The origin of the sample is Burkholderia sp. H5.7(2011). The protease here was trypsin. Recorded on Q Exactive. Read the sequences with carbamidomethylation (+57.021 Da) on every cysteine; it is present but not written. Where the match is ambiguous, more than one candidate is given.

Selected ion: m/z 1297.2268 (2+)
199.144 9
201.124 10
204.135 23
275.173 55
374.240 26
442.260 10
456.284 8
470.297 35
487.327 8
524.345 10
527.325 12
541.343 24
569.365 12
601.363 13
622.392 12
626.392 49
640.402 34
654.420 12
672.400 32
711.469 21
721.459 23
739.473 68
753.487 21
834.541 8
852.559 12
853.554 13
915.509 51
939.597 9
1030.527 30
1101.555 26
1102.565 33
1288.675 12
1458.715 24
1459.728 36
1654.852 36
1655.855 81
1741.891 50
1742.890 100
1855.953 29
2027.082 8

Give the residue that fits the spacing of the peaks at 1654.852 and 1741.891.
The spacing comes out at 87.039. That corresponds to serine (S), residue mass 87.032.

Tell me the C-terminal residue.
It is lysine (K).

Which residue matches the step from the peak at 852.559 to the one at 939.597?
The residue matching the gap of 87.038 is serine (S), residue mass 87.032.

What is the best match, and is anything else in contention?
VVVTGLGLISPVGNSVADGWANLVAGK, probability 99%

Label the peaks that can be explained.
1742.890 y18+ 13C
739.473 b8+
275.173 y3+
915.509 y9+
1741.891 y18+
626.392 b7+
1654.852 y17+
1459.728 y15+ 13C
470.297 y5-NH3+
1102.565 y11+ 13C
672.400 y7+
1030.527 y10+
1101.555 y11+
374.240 y4+
1458.715 y15+
721.459 b8-H2O+
204.135 y2+
601.363 y6+
852.559 b9+
569.365 b6+
201.124 internal VT
939.597 b10+
199.144 b2+
487.327 y5+
834.541 b9-H2O+
456.284 b5+

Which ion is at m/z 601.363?
The signal at m/z 601.363 is annotated y6+: the last 6 residues (NLVAGK), charge 1+.